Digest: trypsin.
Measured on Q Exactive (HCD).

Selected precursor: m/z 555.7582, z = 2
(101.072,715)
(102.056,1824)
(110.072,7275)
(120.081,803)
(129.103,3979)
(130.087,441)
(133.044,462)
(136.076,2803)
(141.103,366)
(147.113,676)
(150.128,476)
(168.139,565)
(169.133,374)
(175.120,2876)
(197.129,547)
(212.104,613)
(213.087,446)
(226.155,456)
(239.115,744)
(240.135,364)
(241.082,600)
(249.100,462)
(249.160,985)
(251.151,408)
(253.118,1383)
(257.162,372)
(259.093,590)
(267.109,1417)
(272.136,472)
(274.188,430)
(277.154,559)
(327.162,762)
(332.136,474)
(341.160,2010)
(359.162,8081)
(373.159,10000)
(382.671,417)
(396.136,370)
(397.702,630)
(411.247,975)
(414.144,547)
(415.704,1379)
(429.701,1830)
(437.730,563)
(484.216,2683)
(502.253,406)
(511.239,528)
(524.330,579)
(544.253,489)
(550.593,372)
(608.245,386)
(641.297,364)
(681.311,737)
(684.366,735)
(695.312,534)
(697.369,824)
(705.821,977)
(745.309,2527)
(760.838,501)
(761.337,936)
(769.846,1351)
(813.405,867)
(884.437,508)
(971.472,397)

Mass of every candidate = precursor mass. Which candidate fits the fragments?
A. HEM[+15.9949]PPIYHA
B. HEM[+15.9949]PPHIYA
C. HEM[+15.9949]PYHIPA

Option B. A count of matched b and y ions gives 5 for A, 8 for B and 4 for C.

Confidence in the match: 0.99
Fragment annotation: {"253.118": "y2", "697.369": "y6", "267.109": "b2", "414.144": "b3", "608.245": "b5", "745.309": "b6", "373.159": "b6²⁺", "429.701": "b7²⁺", "249.100": "b2-H2O", "396.136": "b3-H2O", "544.253": "b5-CH4SO", "681.311": "b6-CH4SO", "239.115": "a2", "102.056": "imm E", "110.072": "imm H", "136.076": "imm Y"}